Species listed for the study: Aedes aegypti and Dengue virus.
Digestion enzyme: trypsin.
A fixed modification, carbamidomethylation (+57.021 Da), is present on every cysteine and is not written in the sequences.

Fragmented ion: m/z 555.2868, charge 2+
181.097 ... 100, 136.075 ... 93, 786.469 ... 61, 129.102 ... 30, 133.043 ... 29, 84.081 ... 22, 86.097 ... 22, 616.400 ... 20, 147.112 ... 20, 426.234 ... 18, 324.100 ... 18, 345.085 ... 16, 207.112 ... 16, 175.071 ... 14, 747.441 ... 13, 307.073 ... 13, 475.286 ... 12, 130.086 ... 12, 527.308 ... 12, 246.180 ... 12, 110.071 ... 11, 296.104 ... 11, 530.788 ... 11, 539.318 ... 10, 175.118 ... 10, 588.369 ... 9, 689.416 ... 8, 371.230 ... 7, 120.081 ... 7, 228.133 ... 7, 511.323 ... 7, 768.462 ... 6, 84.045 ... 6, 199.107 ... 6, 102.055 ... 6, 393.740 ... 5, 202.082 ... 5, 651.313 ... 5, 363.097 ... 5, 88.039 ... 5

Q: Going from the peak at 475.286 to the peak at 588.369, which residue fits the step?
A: The spacing of 113.083 matches leucine or isoleucine (L/I), whose residue mass is 113.084.

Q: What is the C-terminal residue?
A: Lysine, i.e. K.

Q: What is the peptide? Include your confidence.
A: YCPTINLTK (firm, 99%)

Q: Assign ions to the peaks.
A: imm Y at 136.08, y(7) at 786.47, y(1)-H2O at 129.10, imm C(cam) at 133.04, imm K-NH3 at 84.08, imm L/I at 86.10, y(1) at 147.11, int. PTIN at 426.23, b(2) at 324.10, y(4) at 475.29, y(1)-NH3 at 130.09, a(2) at 296.10, int. PTINL at 539.32, y(5) at 588.37, y(6) at 689.42, y(7)-H2O at 768.46, y(7)++ at 393.74

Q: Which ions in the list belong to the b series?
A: b2.

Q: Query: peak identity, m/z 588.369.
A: Assignment for m/z 588.369: y(5), i.e. the last 5 residues (INLTK), charge 1+.